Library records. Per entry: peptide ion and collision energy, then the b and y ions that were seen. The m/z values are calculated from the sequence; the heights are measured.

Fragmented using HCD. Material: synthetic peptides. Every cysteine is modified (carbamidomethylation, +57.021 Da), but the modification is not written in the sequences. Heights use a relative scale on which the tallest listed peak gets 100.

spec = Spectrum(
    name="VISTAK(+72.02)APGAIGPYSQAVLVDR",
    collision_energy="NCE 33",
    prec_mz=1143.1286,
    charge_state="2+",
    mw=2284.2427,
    mzs=np.array([175.119,213.160,290.146,300.192,389.214,401.239,472.277,502.298,601.367,672.393,672.404,743.430,887.495,1147.611,1204.632,1317.716,1445.775,1542.828,1613.853,1613.865]),
    intensities=np.array([28.22,8.84,10.82,5.10,9.87,3.82,9.76,15.94,5.62,7.70,7.70,4.86,5.89,14.65,41.09,19.15,6.09,100.00,23.06,23.06]),
    annotation=["y1","b2","y2","b3","y3","b4","b5","y4","y5","b6","y6","b7","y8","y10","y11","y12","y14","y15","b16","y16"]
)

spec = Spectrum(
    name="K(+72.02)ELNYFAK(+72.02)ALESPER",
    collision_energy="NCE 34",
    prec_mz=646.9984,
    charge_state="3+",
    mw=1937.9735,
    mzs=np.array([175.119,201.111,330.166,401.209,401.214,443.250,488.246,557.293,617.289,720.356,730.373,801.410,867.425,938.462,1001.526,1072.563,1138.578]),
    intensities=np.array([65.28,2.83,23.84,22.52,22.52,10.77,85.16,15.34,81.79,44.75,85.89,100.00,27.98,23.71,27.86,24.22,3.79]),
    annotation=["y1","y3(2+)","b2","y7(2+)","y3","b3","y4","b4","y5","b5","y6","y7","b6","b7","y8","y9","b8"]
)

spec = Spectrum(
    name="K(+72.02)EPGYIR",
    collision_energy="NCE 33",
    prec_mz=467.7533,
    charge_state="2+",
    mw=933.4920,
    mzs=np.array([175.119,288.203,303.174,330.166,427.219,451.266,508.288,605.341,734.383]),
    intensities=np.array([20.21,2.24,15.78,8.59,0.33,2.14,10.11,100.00,5.26]),
    annotation=["y1","y2","y5(2+)","b2","b3","y3","y4","y5","y6"]
)

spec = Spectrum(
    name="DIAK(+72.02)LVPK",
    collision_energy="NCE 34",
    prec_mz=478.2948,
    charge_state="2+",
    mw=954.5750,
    mzs=np.array([147.113,229.118,244.166,300.155,343.234,364.239,456.318,500.271,656.434,727.471]),
    intensities=np.array([19.25,32.08,100.00,3.21,16.42,4.80,12.72,11.78,15.60,60.84]),
    annotation=["y1","b2","y2","b3","y3","y6(2+)","y4","b4","y5","y6"]
)

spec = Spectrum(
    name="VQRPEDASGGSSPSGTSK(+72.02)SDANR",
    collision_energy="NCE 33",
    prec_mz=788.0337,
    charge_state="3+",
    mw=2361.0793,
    mzs=np.array([175.119,228.134,289.162,360.199,363.182,381.691,384.235,398.701,425.207,442.217,470.728,475.226,475.731,499.239,504.241,542.755,547.757,562.258,586.271,596.284,610.331,634.797,639.800,725.358,740.337,757.348,762.374,796.395,849.406,883.427,940.448,950.454,997.470,1007.475,1067.983,1084.502,1094.491,1094.507,1171.534,1191.560,1278.592,1355.619,1365.624,1412.640,1422.646,1479.667,1513.688,1600.720]),
    intensities=np.array([6.56,4.68,6.85,24.73,1.39,2.90,14.15,4.31,3.19,5.94,4.86,13.06,1.48,9.31,1.05,6.70,1.83,45.26,3.83,69.68,5.02,0.83,9.88,24.49,0.67,0.75,24.08,16.03,44.53,17.69,12.93,22.00,29.79,44.14,2.26,21.28,49.71,49.71,59.42,100.00,9.76,3.97,1.57,3.25,0.76,1.54,1.46,1.32]),
    annotation=["y1","b2","y2","y3","b6(2+)","y6(2+)","b3","b7(2+)","y7(2+)","b8(2+)","b9(2+)","y4","y8(2+)","b10(2+)","y9(2+)","b11(2+)","y10(2+)","y5","b12(2+)","y11(2+)","b5","b13(2+)","y12(2+)","b6","y15(2+)","b16(2+)","y6","b7","y7","b8","b9","y8","b10","y9","y21(2+)","b11","b22(2+)","y10","b12","y11","y12","b14","y13","b15","y14","y15","b16","b17"]
)

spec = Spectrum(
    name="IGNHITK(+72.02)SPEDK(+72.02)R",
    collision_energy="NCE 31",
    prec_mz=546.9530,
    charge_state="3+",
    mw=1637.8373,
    mzs=np.array([171.113,175.119,268.153,285.156,318.677,358.682,375.235,402.198,418.735,422.215,462.251,490.262,502.256,510.777,535.299,575.299,609.322,619.305,636.346,677.852,716.357,734.873,763.384,803.389,836.462,923.495,1003.505,1104.553,1217.637]),
    intensities=np.array([3.41,14.49,2.17,0.76,0.26,69.24,45.75,4.79,5.39,9.75,11.71,22.58,3.77,0.21,15.69,0.32,4.54,20.67,17.54,2.47,100.00,1.23,5.22,26.17,5.74,8.85,3.93,2.65,1.99]),
    annotation=["b2","y1","b5(2+)","b3","b6(2+)","y5(2+)","y2","y6(2+)","b7(2+)","b4","b8(2+)","y3","y7(2+)","b9(2+)","b5","b10(2+)","y9(2+)","y4","b6","y10(2+)","y5","y11(2+)","y12(2+)","y6","b7","b8","y7","y8","y9"]
)

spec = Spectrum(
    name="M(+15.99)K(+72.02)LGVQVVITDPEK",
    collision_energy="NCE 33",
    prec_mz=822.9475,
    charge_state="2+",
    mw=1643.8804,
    mzs=np.array([147.113,276.155,348.159,373.208,461.243,488.235,518.264,589.283,617.333,702.367,801.435,900.504,1028.562,1184.652,1297.736]),
    intensities=np.array([98.78,12.73,83.01,100.00,43.58,14.03,6.51,44.80,5.72,23.63,23.36,7.17,15.69,22.42,12.02]),
    annotation=["y1","y2","b2","y3","b3","y4","b4","y5","b5","y6","y7","y8","y9","y11","y12"]
)

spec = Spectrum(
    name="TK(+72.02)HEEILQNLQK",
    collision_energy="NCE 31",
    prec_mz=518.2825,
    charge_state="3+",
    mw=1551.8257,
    mzs=np.array([138.089,147.113,275.171,284.640,302.171,315.682,349.161,388.255,405.703,439.230,462.245,502.298,568.273,626.338,630.357,697.315,726.396,743.441,810.399,856.525,923.483,985.568,1114.610]),
    intensities=np.array([3.24,100.00,22.49,6.30,32.06,9.68,34.33,4.48,8.93,29.49,4.09,26.64,5.55,8.48,47.75,66.60,0.57,28.42,50.44,2.53,23.51,1.34,2.32]),
    annotation=["y2(2+)","y1","y2","b4(2+)","b2","y5(2+)","b5(2+)","y3","b6(2+)","b3","b7(2+)","y4","b4","y10(2+)","y5","b5","y11(2+)","y6","b6","y7","b7","y8","y9"]
)

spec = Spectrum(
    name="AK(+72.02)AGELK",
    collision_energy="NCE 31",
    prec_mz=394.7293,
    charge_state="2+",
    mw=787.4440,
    mzs=np.array([147.113,260.197,265.134,272.160,343.198,359.211,389.239,400.219,446.261,517.298,529.262,717.414]),
    intensities=np.array([32.69,35.77,0.86,51.03,12.11,30.57,2.90,1.94,21.04,100.00,4.85,14.71]),
    annotation=["y1","y2","b5(2+)","b2","b3","y6(2+)","y3","b4","y4","y5","b5","y6"]
)